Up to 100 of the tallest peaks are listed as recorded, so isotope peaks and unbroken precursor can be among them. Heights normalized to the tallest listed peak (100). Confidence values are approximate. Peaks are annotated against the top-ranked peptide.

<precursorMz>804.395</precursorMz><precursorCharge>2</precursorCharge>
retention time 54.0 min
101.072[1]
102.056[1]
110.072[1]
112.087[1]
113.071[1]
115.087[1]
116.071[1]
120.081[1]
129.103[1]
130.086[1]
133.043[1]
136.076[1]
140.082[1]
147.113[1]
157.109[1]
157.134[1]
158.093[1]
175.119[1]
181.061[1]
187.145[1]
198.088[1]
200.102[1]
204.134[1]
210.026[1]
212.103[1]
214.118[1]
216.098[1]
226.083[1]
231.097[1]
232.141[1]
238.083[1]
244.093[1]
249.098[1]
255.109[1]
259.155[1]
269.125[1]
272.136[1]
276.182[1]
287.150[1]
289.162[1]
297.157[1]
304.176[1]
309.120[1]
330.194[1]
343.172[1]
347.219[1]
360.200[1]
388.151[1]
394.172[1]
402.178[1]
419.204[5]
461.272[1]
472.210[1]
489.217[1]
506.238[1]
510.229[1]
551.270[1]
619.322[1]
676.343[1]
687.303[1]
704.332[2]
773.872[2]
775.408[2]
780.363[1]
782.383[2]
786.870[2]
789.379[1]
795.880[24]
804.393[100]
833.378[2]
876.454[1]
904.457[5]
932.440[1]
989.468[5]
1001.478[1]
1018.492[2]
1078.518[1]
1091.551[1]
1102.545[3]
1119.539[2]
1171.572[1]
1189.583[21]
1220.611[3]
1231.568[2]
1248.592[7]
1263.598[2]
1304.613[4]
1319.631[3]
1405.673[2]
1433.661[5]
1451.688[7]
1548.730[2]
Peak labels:
ion	m/z
y1 +R	175.119
y2 +N	289.162
y3 +A	360.200
y6 +NTE	704.332
y7 +E	833.378
y8 +V	932.440
y9 +G	989.468
y10 +I	1102.545
y11 +S	1189.583
y12 +D	1304.613
y13 +F	1451.688
b2 +RF	304.176
b3 +D	419.204
b4 +S	506.238
b5 +I	619.322
b6 +G	676.343
b7 +V	775.408
b8 +E	904.457
b9 +N	1018.492
b10 +T	1119.539
b11 +E	1248.592
b12 +A	1319.631
b13 +N	1433.661
y1-H2O	157.109
y1-NH3	158.093
y2-NH3	272.136
y3-NH3	343.172
y4-NH3	472.210
y6-NH3	687.303
y11-H2O	1171.572
b2-NH3	287.150
b3-NH3	402.178
b4-NH3	489.217
b9-NH3	1001.478
b10-H2O(2+)	551.270
b11-NH3	1231.568
a2	276.182
a8	876.454
a10	1091.551
a13	1405.673
precursor-NH3(2+)	795.880
precursor(2+)	804.393
internal NT-H2O	198.088
internal NT	216.098
internal EN-H2O	226.083
internal TE	231.097
internal EN	244.093
immonium E	102.056
immonium R-NH3	112.087
immonium F	120.081
Likeliest peptide: RFDSIGVENTEANR
Reliability: high
Modified residues: none; Monoisotopic mass: 1606.7699 Da; Backbone bonds with an ion: 13 of 13; Order not fixed by the main ion series: none

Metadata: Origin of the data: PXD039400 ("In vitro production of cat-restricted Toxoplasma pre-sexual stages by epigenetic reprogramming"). The study covers Homo sapiens and Toxoplasma gondii RH. Sample conditions: strain: RH AP2XII-1 mAID / AP2XI-2 mAID; material: infected human foreskin fibroblast cells; genotype: AP2XII-1 and AP2XI-2 conditional double knockdown (auxin-inducible degron); treatment: indole-3-acetic acid (AP2 depletion); time: 48 h; medium: DMEM with 10% fetal bovine serum. enzyme=trypsin. Acquisition was done on Q Exactive HF.